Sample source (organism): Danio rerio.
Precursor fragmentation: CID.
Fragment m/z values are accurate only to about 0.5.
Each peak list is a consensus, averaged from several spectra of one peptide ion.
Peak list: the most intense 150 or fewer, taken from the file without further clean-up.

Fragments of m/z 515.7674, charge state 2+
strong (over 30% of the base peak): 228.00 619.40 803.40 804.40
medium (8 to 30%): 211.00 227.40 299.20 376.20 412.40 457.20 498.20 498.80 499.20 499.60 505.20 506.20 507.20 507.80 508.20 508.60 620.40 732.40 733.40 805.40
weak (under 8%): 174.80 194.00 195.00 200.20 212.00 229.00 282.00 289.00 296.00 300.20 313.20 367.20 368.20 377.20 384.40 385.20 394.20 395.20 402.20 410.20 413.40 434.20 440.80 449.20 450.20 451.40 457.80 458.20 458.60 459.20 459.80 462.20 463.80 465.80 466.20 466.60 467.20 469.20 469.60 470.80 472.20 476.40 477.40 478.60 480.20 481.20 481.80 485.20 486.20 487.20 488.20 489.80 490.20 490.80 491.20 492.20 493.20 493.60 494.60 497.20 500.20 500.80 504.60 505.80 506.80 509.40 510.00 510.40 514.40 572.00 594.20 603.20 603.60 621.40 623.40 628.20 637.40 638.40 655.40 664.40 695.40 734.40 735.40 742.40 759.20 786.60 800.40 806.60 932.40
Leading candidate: VQAINESNR
Confidence: 99%
Molecular formula: C41H71N15O16
Calculated monoisotopic mass: 1029.5203 Da
Bonds covered: 6 of 8
Explained peaks:
803.40	y7
804.40	y7 13C
619.40	y5
228.00	b2
732.40	y6
299.20	b3
376.20	y3
505.20	y4
211.00	b2-17
620.40	y5 13C
457.20	y8-18^2
733.40	y6 13C
412.40	b4
377.20	y3 13C
487.20	y4-18
655.40	b6
200.20	a2
742.40	b7
637.40	b6-18